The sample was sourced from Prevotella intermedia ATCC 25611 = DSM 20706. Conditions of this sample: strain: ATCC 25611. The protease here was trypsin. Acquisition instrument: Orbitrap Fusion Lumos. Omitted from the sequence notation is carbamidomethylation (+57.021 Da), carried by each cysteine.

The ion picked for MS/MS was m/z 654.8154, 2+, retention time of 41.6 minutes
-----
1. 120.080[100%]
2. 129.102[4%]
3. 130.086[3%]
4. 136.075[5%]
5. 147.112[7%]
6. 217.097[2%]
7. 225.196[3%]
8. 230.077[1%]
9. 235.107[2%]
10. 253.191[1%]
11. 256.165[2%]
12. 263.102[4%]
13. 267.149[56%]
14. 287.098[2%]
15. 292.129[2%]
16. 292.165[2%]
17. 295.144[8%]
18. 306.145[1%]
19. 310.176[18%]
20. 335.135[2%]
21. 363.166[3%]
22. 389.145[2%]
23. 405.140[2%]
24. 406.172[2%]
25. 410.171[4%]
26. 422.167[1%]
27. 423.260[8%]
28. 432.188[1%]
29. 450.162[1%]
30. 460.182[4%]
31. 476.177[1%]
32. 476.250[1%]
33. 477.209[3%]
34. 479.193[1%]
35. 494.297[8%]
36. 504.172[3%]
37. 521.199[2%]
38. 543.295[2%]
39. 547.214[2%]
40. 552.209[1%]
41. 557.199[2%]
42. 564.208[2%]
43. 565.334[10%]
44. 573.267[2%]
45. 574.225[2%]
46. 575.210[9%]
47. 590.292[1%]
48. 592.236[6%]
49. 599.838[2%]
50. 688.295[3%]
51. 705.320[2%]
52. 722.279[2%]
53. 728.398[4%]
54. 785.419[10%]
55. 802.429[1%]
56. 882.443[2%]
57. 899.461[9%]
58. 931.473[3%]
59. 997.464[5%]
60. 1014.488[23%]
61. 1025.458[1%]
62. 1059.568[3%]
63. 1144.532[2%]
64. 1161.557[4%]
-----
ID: FFDNGYAAIYK (confidence 99%)
Modifications: none
Chemical formula: C64H85N13O17
Calculated mass: 1307.6186 Da
Intensity explained: 81%
Bond coverage: 10 of 10
Observed mass: 1307.616 Da
Peaks accounted for: Imm-F at 120.080, y1-H2O at 129.102, y1-NH3 at 130.086, Imm-Y at 136.075, y1 at 147.112, int DN at 230.077, int YA at 235.107, int AAI at 256.165, int FD at 263.102, a2 at 267.149, int DNG at 287.098, int GYA at 292.129, y2-H2O at 292.165, b2 at 295.144, int YAA at 306.145, y2 at 310.176, int NGY at 335.135, int GYAA at 363.166, int NGYA at 406.172, b3 at 410.171, y3 at 423.260, int DNGY at 450.162, y4 at 494.297, b5-NH3 at 564.208, y5 at 565.334, y6 at 728.398, y7 at 785.419, y8-NH3 at 882.443, y8 at 899.461, y9-NH3 at 997.464, y9 at 1014.488, y10 at 1161.557